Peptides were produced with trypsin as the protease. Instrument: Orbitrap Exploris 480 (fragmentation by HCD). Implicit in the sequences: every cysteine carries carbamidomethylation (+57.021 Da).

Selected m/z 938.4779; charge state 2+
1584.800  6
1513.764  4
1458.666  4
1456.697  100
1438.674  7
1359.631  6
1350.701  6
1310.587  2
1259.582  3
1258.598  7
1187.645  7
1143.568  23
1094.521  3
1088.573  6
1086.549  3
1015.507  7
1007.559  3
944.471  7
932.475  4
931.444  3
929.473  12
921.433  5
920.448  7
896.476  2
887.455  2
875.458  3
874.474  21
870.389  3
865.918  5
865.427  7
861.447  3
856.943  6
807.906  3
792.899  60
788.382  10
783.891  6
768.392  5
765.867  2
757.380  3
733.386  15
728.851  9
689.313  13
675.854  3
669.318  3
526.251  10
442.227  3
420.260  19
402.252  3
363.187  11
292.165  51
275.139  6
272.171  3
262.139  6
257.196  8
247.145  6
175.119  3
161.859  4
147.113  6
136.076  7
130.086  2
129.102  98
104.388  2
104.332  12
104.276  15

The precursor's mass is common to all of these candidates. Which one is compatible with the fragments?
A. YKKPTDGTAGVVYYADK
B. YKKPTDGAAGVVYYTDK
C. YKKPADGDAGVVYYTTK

YKKPTDGAAGVVYYTDK, labeled B.

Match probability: 0.99
Fragment ions: 147.11 y1 +K; 262.14 y2 +D; 363.19 y3 +T; 526.25 y4 +Y; 689.31 y5 +Y; 788.38 y6 +V; 887.46 y7 +V; 944.47 y8 +G; 1015.51 y9 +A; 1086.55 y10 +A; 1143.57 y11 +G; 1258.60 y12 +D; 1359.63 y13 +T; 1456.70 y14 +P; 728.85 y14²⁺; 1584.80 y15 +K; 792.90 y15²⁺; 856.94 y16²⁺ +K; 292.17 b2 +YK; 420.26 b3 +K; 733.39 b6 +PTD; 861.45 b8 +GA; 932.48 b9 +A; 1088.57 b11 +GV; 1187.65 b12 +V; 1350.70 b13 +Y; 675.85 b13²⁺; 1513.76 b14 +Y; 757.38 b14²⁺; 807.91 b15²⁺ +T; 865.43 b16²⁺ +D; 129.10 y1-H2O; 130.09 y1-NH3; 1438.67 y14-H2O; 783.89 y15-H2O²⁺; 275.14 b2-NH3; 402.25 b3-H2O; 929.47 p-H2O²⁺; 257.20 internal-KK; 442.23 internal-KPTD; 136.08 Y immonium